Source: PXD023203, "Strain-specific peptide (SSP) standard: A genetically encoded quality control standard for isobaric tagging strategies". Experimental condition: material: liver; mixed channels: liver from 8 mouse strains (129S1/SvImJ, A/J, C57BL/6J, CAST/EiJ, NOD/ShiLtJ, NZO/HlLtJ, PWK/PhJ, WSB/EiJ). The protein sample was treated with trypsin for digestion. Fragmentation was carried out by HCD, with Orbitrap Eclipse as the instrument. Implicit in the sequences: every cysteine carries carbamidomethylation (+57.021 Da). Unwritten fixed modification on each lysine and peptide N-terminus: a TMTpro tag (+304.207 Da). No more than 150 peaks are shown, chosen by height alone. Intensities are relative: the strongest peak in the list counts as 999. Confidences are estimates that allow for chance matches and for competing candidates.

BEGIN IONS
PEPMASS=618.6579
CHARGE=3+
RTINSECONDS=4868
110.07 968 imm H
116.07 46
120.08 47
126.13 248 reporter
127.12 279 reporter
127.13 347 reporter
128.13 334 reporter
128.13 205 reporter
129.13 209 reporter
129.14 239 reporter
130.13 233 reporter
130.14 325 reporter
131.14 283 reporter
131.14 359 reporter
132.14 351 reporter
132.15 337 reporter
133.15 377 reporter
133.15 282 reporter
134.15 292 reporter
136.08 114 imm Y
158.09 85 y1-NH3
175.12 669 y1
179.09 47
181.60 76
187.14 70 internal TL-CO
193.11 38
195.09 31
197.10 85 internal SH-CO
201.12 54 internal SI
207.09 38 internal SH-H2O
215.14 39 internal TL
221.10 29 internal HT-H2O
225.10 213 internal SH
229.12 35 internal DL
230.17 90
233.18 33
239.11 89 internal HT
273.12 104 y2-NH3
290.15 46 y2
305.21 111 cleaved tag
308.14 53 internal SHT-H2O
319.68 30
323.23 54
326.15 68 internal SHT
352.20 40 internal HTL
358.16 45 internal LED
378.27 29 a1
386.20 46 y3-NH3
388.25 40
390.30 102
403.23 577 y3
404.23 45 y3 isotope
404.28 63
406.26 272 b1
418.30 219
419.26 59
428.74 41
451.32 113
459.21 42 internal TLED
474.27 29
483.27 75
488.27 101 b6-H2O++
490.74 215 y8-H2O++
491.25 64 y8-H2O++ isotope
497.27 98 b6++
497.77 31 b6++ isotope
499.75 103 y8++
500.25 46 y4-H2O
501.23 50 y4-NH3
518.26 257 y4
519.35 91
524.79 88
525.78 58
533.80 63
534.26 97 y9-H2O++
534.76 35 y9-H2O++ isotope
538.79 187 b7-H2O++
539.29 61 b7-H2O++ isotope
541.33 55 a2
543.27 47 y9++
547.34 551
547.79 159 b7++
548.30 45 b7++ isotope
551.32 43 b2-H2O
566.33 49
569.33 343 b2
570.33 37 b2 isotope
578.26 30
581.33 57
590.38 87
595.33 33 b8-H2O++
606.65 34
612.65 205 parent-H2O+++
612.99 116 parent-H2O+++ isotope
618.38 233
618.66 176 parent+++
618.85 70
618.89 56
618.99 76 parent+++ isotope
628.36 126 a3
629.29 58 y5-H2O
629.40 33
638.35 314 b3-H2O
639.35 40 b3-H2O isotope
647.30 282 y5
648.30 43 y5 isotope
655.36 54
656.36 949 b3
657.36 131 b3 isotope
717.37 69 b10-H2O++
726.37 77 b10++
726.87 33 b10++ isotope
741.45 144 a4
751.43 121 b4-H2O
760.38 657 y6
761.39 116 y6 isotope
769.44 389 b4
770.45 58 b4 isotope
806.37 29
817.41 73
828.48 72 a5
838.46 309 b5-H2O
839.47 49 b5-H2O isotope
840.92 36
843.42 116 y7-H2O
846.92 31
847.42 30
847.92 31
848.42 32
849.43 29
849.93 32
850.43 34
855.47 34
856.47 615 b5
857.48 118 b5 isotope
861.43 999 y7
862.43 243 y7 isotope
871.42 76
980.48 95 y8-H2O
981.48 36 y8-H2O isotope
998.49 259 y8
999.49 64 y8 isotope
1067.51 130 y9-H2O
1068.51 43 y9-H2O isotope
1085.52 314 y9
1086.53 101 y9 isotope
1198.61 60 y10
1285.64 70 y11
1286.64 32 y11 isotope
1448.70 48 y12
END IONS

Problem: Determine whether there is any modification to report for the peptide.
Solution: No, there is none to report.

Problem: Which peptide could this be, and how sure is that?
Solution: {"TYSISHTLEDLDR": "99%"}